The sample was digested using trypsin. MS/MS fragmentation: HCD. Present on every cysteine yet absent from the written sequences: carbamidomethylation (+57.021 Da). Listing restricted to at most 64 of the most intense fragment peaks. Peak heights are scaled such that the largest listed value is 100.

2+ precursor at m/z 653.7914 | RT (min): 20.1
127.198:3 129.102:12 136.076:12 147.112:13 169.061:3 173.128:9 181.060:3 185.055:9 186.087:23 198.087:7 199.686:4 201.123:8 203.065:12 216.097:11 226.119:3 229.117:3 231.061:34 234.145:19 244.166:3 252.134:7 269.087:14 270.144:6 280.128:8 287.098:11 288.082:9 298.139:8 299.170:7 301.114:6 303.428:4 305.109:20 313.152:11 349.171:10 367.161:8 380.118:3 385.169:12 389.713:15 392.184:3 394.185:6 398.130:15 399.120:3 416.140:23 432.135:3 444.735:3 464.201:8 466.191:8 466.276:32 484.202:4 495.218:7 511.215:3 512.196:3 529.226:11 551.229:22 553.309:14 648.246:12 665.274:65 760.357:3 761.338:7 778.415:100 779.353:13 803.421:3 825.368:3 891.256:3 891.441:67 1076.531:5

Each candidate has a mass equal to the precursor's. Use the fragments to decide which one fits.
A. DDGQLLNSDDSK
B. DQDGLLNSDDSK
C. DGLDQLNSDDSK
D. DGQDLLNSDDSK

The answer is A. The matched b and y ions number 12 for A, 9 for B, 7 for C and 10 for D.

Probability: 99%
Fragment matches: 891.44 is y_8; 665.27 is y_6; 231.06 is b_2; 416.14 is b_4; 186.09 is GQ internal; 551.23 is y_5; 234.15 is y_2; 398.13 is b_4-H2O; 147.11 is y_1; 203.07 is a_2; 648.25 is y_6-NH3; 129.10 is y_1-H2O; 529.23 is b_5; 349.17 is y_3; 288.08 is b_3; 464.20 is y_4; 299.17 is GQL internal; 761.34 is y_7-NH3; 301.11 is DGQ internal; 1076.53 is y_10; 512.20 is b_5-NH3; 760.36 is y_7-H2O; 432.14 is NSDD internal; 399.12 is b_4-NH3; 825.37 is b_8-H2O; 511.22 is b_5-H2O